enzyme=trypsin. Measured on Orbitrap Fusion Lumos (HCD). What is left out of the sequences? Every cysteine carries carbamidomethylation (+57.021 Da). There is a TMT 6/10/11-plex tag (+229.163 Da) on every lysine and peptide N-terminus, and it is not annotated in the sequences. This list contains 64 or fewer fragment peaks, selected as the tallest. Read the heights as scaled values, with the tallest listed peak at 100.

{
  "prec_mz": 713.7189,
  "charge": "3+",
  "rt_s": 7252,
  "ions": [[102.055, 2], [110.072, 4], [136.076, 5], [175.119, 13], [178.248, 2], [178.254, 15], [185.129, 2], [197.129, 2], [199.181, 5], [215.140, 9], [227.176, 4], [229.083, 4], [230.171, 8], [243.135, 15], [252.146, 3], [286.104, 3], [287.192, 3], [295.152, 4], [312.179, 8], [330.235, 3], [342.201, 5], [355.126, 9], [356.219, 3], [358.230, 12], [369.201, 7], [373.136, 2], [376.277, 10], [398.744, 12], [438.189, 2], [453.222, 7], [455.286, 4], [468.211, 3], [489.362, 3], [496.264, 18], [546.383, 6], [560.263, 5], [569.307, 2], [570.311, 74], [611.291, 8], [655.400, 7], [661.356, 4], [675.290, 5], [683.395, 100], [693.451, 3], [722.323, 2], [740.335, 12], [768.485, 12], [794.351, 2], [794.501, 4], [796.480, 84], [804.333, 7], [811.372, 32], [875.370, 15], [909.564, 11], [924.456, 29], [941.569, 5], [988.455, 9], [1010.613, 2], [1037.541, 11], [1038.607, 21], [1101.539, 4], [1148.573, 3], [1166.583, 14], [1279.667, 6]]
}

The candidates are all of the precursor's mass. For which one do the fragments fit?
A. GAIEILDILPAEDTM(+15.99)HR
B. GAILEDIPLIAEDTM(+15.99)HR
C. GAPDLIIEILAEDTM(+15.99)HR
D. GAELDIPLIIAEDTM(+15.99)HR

Option C. Matched b and y ions: 10 for A, 13 for B, 17 for C and 12 for D.

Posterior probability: 99%
Fragment annotation: [(683.395, "b5"), (796.480, "b6"), (570.311, "b4"), (811.372, "y7-CH4SO"), (924.456, "y8-CH4SO"), (1038.607, "b8"), (496.264, "y4-CH4SO"), (243.135, "internal IE"), (875.370, "y7"), (1166.583, "y10-CH4SO"), (175.119, "y1"), (358.230, "b2"), (768.485, "a6"), (740.335, "y6-CH4SO"), (1037.541, "y9-CH4SO"), (909.564, "b7"), (988.455, "y8"), (215.140, "internal IE-CO"), (230.171, "cleaved tag"), (611.291, "y5-CH4SO"), (312.179, "y2"), (804.333, "y6"), (655.400, "a5"), (1279.667, "y11-CH4SO"), (560.263, "y4"), (342.201, "internal DLI"), (675.290, "y5"), (199.181, "internal LI-CO"), (295.152, "y2-NH3"), (455.286, "b3"), (227.176, "internal LI"), (1101.539, "y9"), (110.072, "immonium H"), (330.235, "a2"), (356.219, "internal IIE"), (287.192, "b1"), (1010.613, "a8"), (185.129, "internal LA"), (102.055, "immonium E"), (438.189, "y7++")]